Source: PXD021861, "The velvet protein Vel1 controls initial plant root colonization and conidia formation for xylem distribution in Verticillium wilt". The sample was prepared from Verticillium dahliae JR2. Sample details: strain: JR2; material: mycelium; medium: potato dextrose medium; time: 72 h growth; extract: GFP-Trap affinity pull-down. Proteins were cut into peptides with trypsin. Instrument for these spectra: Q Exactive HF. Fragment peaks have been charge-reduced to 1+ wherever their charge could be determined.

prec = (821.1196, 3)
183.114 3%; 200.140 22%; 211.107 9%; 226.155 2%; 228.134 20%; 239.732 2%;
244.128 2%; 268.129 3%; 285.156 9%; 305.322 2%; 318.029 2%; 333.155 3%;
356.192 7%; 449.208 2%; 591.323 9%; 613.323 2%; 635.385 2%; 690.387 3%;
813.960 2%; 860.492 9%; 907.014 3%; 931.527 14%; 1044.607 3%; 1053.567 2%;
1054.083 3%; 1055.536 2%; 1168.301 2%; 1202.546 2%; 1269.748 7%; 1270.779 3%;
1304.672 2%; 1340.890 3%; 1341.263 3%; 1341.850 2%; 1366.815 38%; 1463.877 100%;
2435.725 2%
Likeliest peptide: NLGAFFGQYPPPKIAGLVPGYVR, confident, 99%
Chemical formula: C119H177N29O28; Calculated mass: 2460.3318 Da; Precursor error: +2.1 ppm; Intensity explained: 87%; Measured neutral mass: 2460.337 Da
Identified fragments: [(591.323, "y5"), (690.387, "y6"), (860.492, "y8"), (931.527, "y9"), (1044.607, "y10"), (1269.748, "y12"), (635.385, "y12(2+)"), (1366.815, "y13"), (1463.877, "y14"), (813.960, "y15(2+)"), (1053.567, "y19(2+)"), (228.134, "b2"), (285.156, "b3"), (356.192, "b4"), (211.107, "b2-NH3"), (268.129, "b3-NH3"), (200.140, "a2"), (226.155, "PK internal"), (333.155, "FGQ internal")]